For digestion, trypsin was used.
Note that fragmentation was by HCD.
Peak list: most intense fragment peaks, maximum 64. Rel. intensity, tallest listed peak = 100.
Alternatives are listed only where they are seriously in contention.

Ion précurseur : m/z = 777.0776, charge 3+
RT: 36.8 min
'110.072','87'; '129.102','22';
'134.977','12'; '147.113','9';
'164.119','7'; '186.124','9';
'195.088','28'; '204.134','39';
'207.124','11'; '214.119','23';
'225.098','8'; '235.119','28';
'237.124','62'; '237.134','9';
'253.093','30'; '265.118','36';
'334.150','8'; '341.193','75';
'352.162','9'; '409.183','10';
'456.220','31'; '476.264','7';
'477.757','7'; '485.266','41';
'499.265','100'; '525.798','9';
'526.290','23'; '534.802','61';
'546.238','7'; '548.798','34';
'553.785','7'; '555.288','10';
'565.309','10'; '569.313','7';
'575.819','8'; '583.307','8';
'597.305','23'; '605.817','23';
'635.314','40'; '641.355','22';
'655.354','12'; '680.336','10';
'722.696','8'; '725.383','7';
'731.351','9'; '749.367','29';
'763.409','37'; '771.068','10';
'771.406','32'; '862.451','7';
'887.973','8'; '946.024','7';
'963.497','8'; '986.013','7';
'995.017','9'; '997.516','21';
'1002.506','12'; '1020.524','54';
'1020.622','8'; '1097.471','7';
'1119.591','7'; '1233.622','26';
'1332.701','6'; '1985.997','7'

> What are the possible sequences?
TYVRDKPHVNVGTIGHVDHGK - 99%

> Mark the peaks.
147.11,y1
204.13,y2
341.19,y3
456.22,y4
555.29,y5
749.37,y7
862.45,y8
963.50,y9
1020.52,y10
1119.59,y11
1233.62,y12
1332.70,y13
265.12,b2
635.31,b5
763.41,b6
997.52,b8
499.27,b8²⁺
548.80,b9²⁺
605.82,b10²⁺
655.35,b11²⁺
887.97,b16²⁺
995.02,b18²⁺
129.10,y1-H2O
186.12,y2-H2O
731.35,y7-H2O
1002.51,y10-H2O
597.31,b10-NH3²⁺
725.38,b13-H2O²⁺
986.01,b18-H2O²⁺
237.12,a2
771.07,precursor-H2O³⁺
771.41,precursor-NH3³⁺
195.09,int(GH)
207.12,int(PH-CO)
214.12,int(VN)
225.10,int(DH-CO)
235.12,int(PH)
237.13,int(HV)
253.09,int(DH)
352.16,int(HVD)
409.18,int(GHVD)
110.07,imm H